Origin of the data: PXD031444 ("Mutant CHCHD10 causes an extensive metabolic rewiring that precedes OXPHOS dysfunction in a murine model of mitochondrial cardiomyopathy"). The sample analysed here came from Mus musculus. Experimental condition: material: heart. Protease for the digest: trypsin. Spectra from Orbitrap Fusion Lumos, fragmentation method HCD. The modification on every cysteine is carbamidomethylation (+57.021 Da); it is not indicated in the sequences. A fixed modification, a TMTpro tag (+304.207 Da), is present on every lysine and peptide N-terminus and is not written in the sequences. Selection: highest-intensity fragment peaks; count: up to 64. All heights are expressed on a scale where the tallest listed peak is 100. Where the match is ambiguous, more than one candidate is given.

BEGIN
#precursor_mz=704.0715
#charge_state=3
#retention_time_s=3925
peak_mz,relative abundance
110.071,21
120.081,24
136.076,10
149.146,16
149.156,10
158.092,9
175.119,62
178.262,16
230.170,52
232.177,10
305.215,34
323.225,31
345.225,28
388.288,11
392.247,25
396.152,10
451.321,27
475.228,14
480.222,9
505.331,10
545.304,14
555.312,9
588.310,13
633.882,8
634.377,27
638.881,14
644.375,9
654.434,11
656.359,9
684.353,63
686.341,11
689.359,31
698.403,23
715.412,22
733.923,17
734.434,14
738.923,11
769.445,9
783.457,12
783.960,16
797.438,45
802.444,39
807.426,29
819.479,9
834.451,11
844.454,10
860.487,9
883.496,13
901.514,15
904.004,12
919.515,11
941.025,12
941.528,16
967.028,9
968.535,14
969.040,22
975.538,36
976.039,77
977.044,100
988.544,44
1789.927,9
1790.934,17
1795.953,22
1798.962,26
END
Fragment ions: {"y1-NH3": 158.092, "y1": 175.119, "intact tag": 305.215, "y3": 345.225, "b1": 392.247, "b2": 505.331, "y5": 545.304, "b6^2+": 633.882, "b3": 634.377, "y9^2+": 638.881, "y6": 644.375, "b7^2+": 698.403, "y7": 715.412, "b8^2+": 733.923, "y11^2+": 738.923, "b9^2+": 783.457, "b9^2+ iso1": 783.960, "b5": 834.451, "y8": 844.454, "b11^2+": 883.496}
Possible peptides:
1. SLEAEKEAVAEAVR (firm, 99%)
PTMs: only the fixed ones
Chemical formula: C79[13C]14H158N20[15N]4O30
Calculated mass: 2109.1927 Da
Matched intensity: 27%
Backbone bonds with an ion: 10 of 13
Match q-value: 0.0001
Measured neutral mass: 2109.193 Da
Residues the ladder does not order: A4-E5, A10-E11, A12-V13